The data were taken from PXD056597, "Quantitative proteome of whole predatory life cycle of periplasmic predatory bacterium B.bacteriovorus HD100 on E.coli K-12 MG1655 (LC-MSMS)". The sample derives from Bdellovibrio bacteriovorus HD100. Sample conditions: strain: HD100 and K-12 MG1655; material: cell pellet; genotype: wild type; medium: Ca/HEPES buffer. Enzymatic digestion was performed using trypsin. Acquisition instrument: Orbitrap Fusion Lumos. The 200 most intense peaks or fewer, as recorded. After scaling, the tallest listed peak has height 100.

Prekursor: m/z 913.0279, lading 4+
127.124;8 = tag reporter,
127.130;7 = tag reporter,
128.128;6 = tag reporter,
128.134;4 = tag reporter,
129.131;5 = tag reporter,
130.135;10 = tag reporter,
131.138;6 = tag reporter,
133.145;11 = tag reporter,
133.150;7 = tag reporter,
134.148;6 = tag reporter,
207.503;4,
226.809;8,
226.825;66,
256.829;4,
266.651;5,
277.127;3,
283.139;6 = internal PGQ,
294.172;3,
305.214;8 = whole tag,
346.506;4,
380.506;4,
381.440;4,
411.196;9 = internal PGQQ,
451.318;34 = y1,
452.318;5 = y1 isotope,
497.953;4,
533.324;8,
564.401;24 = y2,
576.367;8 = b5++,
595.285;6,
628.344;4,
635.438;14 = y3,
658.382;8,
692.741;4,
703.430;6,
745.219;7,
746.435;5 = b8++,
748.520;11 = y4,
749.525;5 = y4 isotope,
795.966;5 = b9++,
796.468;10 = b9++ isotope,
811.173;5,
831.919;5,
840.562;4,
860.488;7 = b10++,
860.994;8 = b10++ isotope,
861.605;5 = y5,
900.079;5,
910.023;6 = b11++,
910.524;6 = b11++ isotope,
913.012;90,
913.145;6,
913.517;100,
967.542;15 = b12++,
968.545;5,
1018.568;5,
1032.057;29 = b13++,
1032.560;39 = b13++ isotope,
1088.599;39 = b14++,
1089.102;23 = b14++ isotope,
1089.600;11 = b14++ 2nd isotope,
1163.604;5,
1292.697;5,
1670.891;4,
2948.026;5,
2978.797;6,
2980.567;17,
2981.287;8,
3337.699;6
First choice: (tmtpro)-SLVDK(tmtpro)PENVEVDEIPGQQTTLLALK(tmtpro)
ID confidence: near certain, 99%
Other possibilities: none close
Molecular formula: C144[13C]21H277N33[15N]6O51
Calculated mass: 3648.0807 Da
Mass error: +0.5 ppm
Source protein: RNA-binding protein KhpA (khpA, Q6ML95)
Organism: Bdellovibrio bacteriovorus
Observed mass: 3648.082 Da